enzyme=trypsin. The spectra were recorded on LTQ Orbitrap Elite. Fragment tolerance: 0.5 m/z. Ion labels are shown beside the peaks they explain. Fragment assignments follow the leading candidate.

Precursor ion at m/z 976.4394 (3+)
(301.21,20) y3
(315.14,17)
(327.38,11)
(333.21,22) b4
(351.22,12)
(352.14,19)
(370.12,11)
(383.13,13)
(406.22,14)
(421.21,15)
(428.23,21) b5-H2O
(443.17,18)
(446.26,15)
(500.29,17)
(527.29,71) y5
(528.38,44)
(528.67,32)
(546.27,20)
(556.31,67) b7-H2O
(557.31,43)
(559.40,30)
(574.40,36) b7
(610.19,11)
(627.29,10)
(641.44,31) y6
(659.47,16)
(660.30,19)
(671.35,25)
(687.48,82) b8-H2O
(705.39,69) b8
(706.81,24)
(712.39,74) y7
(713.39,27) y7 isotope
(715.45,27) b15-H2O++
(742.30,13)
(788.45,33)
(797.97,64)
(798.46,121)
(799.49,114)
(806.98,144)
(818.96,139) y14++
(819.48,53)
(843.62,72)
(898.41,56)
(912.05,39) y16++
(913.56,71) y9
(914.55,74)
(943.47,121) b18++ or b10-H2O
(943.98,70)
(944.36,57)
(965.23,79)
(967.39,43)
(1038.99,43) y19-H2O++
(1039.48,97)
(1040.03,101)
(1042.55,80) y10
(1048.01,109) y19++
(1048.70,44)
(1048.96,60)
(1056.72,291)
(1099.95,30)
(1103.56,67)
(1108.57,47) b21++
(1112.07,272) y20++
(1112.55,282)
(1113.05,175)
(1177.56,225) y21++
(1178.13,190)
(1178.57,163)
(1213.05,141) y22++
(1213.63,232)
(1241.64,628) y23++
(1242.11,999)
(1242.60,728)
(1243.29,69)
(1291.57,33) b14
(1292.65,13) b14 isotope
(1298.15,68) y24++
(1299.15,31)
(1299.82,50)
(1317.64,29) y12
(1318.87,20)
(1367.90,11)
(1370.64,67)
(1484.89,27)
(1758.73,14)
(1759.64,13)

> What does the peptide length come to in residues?
The peptide has 28 residues.

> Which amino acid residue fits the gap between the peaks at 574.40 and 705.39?
A residue mass of 131.04, that of methionine (M), matches the observed gap of 130.99.

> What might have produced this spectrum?
GMGSLGAMQQGSADRYFQENSANPEGPK, firm

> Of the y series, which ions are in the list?
y3, y5, y6, y7, y9, y10, y12, y14, y16, y19, y20, y21, y22, y23 and y24.